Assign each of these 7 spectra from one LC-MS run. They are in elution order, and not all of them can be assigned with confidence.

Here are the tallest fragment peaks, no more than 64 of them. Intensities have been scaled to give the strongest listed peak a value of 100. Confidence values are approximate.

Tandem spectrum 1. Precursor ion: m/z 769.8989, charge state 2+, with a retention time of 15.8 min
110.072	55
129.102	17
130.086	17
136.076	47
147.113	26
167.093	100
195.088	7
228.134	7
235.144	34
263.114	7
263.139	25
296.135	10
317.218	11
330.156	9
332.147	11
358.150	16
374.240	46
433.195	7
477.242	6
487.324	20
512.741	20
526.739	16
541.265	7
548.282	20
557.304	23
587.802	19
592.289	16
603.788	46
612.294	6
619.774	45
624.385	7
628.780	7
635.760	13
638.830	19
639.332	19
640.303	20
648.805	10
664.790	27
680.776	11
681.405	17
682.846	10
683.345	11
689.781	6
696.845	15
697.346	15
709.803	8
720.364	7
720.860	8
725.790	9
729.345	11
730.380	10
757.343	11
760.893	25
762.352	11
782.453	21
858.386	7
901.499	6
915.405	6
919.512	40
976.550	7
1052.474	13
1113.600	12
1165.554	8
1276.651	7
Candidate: VYYH(cam)HTGHIGGIK (moderate, 75%)
Labelled peaks:
- internal GH-CO, 167.093
- imm. H, 110.072
- imm. Y, 136.076
- y4, 374.240
- y9, 919.512
- a2, 235.144
- y1, 147.113
- b2, 263.139
- precursor-H2O^2+, 760.893
- y10^2+, 557.304
- y8, 782.453
- b11^2+, 640.303
- y5, 487.324
- y11^2+ isotope, 639.332
- y11^2+, 638.830
- y7, 681.405
- y1-H2O, 129.102
- y1-NH3, 130.086
- internal YH(cam), 358.150
- b8^2+, 526.739
- b12^2+ isotope, 697.346
- b12^2+, 696.845
- b8, 1052.474
- y10, 1113.600
- y3, 317.218
- b5, 757.343
- a5, 729.345
- internal H(cam)H, 332.147
- internal HTG, 296.135
- internal YH(cam)-CO, 330.156
- y12^2+ isotope, 720.860
- b9, 1165.554
- internal IGG, 228.134
- y6, 624.385
- internal H(cam)HT, 433.195
- y12^2+, 720.364
- b6, 858.386
- internal GH, 195.088
- y11, 1276.651
- y9-H2O, 901.499
- b7, 915.405

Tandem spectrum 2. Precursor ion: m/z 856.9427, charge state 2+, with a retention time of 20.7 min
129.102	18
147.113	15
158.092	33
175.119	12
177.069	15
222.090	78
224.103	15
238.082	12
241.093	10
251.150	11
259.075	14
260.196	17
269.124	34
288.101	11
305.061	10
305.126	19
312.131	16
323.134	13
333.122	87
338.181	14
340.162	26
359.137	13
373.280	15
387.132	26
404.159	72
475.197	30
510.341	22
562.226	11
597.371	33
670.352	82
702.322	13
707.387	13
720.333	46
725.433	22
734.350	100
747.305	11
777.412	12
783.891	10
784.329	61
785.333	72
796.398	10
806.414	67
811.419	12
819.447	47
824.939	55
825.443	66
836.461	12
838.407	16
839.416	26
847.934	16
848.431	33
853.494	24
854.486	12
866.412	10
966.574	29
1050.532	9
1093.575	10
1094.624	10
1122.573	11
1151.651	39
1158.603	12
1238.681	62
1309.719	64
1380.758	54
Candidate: (cam)-M(ox)QAASGQLQQSHLLK (moderate, 70%)
Labelled peaks:
- b2, 333.122
- b3, 404.159
- precursor-CH4SO^2+ isotope, 825.443
- y12, 1309.719
- y11, 1238.681
- precursor-CH4SO^2+, 824.939
- y13, 1380.758
- y10, 1151.651
- b2-CH4SO, 269.124
- y5, 597.371
- precursor-NH3^2+, 848.431
- b4, 475.197
- y8, 966.574
- b3-CH4SO, 340.162
- b3-NH3, 387.132
- y7, 853.494
- y4, 510.341
- y6, 725.433
- a2, 305.126
- y1-H2O, 129.102
- y2, 260.196
- precursor-H2O^2+, 847.934
- y1, 147.113
- a1, 177.069
- y3, 373.280
- internal SHL, 338.181
- y7-NH3, 836.461
- internal HL, 251.150
- b5, 562.226
- b7, 747.305
- b8-CH4SO, 796.398
- b14^2+, 783.891
- y9, 1094.624

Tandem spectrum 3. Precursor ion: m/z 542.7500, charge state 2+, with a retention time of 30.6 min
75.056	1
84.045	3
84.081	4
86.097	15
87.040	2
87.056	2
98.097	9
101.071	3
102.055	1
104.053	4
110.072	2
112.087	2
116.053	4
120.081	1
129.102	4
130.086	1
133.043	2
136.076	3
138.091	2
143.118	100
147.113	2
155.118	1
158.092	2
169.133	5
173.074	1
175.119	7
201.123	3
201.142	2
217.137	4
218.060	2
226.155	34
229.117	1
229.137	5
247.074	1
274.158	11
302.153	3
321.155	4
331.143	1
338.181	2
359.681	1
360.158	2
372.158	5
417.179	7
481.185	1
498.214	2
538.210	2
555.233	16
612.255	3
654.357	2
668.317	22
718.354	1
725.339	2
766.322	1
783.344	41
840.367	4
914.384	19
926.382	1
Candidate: (cam)-LMDLGC(cam)YR (moderate, 75%)
Labelled peaks:
- a1, 143.118
- y6, 783.344
- y5, 668.317
- y7, 914.384
- y4, 555.233
- imm. L/I, 86.097
- a2, 274.158
- y1, 175.119
- b3, 417.179
- y2-NH3, 321.155
- imm. M, 104.053
- imm. Y, 136.076
- b2, 302.153
- internal DL-CO, 201.123
- internal GC(cam), 218.060
- y1-NH3, 158.092
- imm. C(cam), 133.043
- y4-NH3, 538.210
- y3, 498.214
- y2, 338.181
- internal MDL, 360.158
- imm. R-NH3, 112.087
- internal MD, 247.074
- y3-NH3, 481.185
- internal LGC(cam), 331.143
- internal DL, 229.117
- y6-NH3, 766.322

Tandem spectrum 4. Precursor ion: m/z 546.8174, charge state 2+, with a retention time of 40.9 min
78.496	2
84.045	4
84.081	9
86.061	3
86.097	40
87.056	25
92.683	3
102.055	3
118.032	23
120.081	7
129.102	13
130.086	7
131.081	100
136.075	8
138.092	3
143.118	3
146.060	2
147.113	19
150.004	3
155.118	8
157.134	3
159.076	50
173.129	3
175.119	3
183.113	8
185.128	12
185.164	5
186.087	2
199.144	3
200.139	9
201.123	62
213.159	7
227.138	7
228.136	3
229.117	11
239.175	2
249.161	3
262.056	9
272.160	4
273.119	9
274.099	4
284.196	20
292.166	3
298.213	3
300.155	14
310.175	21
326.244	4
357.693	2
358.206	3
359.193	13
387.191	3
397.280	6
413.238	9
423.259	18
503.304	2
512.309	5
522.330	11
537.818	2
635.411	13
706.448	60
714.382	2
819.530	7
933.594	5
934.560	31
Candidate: SAN(deam)IALVLYK (very strong, 99%)
Matched intensity: 77%
Labelled peaks:
- a2, 131.081
- internal N(deam)I-CO, 201.123
- y6, 706.448
- b2, 159.076
- imm. L/I, 86.097
- y8, 934.560
- y2, 310.175
- internal ALV, 284.196
- y1, 147.113
- y3, 423.259
- internal AN(deam)I, 300.155
- a4, 359.193
- y1-H2O, 129.102
- y5, 635.411
- internal IA, 185.128
- internal N(deam)I, 229.117
- y4, 522.330
- imm. K-NH3, 84.081
- internal N(deam)IAL, 413.238
- imm. Y, 136.075
- internal LV, 213.159
- y7, 819.530
- y1-NH3, 130.086
- internal IALV, 397.280
- internal LV-CO, 185.164
- b3, 274.099
- internal LVL, 326.244
- y2-H2O, 292.166
- internal IA-CO, 157.134
- b4, 387.191
- internal IAL, 298.213
- y9^2+, 503.304
- precursor-H2O^2+, 537.818

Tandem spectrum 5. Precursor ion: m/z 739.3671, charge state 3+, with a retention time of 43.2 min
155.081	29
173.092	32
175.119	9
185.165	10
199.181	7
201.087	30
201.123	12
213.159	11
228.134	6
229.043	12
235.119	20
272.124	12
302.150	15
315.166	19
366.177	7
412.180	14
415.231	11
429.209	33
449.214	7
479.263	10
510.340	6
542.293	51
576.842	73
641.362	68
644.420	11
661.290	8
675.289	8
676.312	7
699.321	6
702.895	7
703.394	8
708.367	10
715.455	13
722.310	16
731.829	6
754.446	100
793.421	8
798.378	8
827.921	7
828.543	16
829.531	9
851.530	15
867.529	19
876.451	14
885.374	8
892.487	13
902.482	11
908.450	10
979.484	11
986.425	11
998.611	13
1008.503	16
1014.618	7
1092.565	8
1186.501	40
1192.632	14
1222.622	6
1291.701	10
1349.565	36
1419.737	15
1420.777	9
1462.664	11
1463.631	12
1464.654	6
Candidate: AEYTPHVDTGDYIIVLNAD(-h2o)K (strong, 85%)
Matched intensity: 52%
Labelled peaks:
- y7, 754.446
- y6, 641.362
- y5, 542.293
- b11, 1186.501
- b12, 1349.565
- y4, 429.209
- a2, 173.092
- b2, 201.087
- internal PH, 235.119
- y3, 315.166
- y8, 867.529
- y18^2+, 1008.503
- y16^2+, 876.451
- y4-NH3, 412.180
- internal IV, 213.159
- internal IV-CO, 185.165
- b12^2+, 675.289
- b7, 798.378
- internal PHVD, 449.214
- y15^2+, 827.921
- b13^2+, 731.829
- internal LN, 228.134

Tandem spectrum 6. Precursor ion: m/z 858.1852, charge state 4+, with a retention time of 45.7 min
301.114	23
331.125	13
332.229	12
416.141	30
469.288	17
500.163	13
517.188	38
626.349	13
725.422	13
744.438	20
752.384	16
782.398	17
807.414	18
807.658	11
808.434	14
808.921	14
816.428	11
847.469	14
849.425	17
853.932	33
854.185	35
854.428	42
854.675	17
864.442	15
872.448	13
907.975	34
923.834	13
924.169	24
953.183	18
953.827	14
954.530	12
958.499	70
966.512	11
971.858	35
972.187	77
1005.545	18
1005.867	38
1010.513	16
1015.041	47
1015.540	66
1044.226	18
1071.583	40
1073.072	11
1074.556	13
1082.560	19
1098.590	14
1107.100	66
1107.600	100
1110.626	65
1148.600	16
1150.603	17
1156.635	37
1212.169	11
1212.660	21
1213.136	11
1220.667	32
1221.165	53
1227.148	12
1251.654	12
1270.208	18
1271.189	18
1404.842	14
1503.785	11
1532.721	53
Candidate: DANDTGSTEVQVALLTAQINHLQGHFAEHK(cam)K (weak, 45%); alternatively DANDTGSTEVQVALLTAQINHLQGHFAEH(cam)KK (very weak, 20%)
These differ only in where the modification sits.
Labelled peaks, assuming the first:
- y19^2+ isotope, 1107.600
- y26^3+ isotope, 972.187
- y16^2+, 958.499
- y17^2+ isotope, 1015.540
- y19^2+, 1107.100
- y21^2+ isotope, 1221.165
- y17^2+, 1015.041
- precursor-NH3^4+ 2nd isotope, 854.428
- y18^2+, 1071.583
- b5, 517.188
- y20^2+, 1156.635
- precursor-NH3^4+ isotope, 854.185
- y26^3+, 971.858
- y15^2+, 907.975
- precursor-NH3^4+, 853.932
- y21^2+, 1220.667
- b4, 416.141
- y24^3+ isotope, 924.169
- b3, 301.114
- y22^2+, 1270.208
- y27^3+, 1005.545
- y3, 469.288
- precursor-NH3^4+ 3rd isotope, 854.675
- y8, 1010.513
- y19-NH3^2+, 1098.590
- y13^2+, 808.434
- b5-NH3, 500.163
- y24^3+, 923.834
- internal NDT, 331.125
- y14^2+, 872.448
- y10, 1251.654
- y2, 332.229
- y6, 816.428

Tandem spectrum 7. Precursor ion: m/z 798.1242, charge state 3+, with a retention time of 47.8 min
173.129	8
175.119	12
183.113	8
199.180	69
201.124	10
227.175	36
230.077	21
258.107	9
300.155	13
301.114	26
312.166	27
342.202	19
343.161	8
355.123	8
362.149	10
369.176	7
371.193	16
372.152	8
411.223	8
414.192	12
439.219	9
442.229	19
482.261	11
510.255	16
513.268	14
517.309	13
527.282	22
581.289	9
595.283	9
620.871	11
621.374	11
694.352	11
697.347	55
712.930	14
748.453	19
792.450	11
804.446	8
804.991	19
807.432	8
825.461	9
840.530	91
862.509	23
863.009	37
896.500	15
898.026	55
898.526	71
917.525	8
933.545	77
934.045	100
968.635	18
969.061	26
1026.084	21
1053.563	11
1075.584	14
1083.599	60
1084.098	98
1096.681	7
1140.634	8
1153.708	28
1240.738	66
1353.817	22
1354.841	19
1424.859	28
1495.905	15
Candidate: LLDNAAADLAAISGQKPLITK(ac)AR (moderate, 70%)
Labelled peaks:
- y18^2+ isotope, 934.045
- y21^2+ isotope, 1084.098
- y7, 840.530
- y18^2+, 933.545
- y17^2+ isotope, 898.526
- a2, 199.180
- y11, 1240.738
- y21^2+, 1083.599
- y17^2+, 898.026
- y16^2+ isotope, 863.009
- b2, 227.175
- y10, 1153.708
- y13, 1424.859
- y19^2+, 969.061
- internal DNA, 301.114
- y16^2+, 862.509
- b5, 527.282
- y12, 1353.817
- y20^2+, 1026.084
- internal DN, 230.077
- y15^2+, 804.991
- y14^2+, 748.453
- b3, 342.202
- y8, 968.635
- b5-NH3, 510.255
- internal AADL, 371.193
- y14, 1495.905
- y13^2+, 712.930
- y4, 517.309
- internal ADL, 300.155
- y1, 175.119
- y11^2+ isotope, 621.374
- y11^2+, 620.871
- precursor-NH3^3+, 792.450
- internal IS, 201.124
- internal AAD, 258.107
- b6-NH3, 581.289
- b4-NH3, 439.219
- internal DNAA, 372.152
- internal IS-CO, 173.129
- internal IS-H2O, 183.113
- internal LDN, 343.161
- y9, 1096.681

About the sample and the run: Experimental condition: method: data-dependent acquisition. Enzyme used for proteolysis: trypsin. Fragment ions were generated by HCD.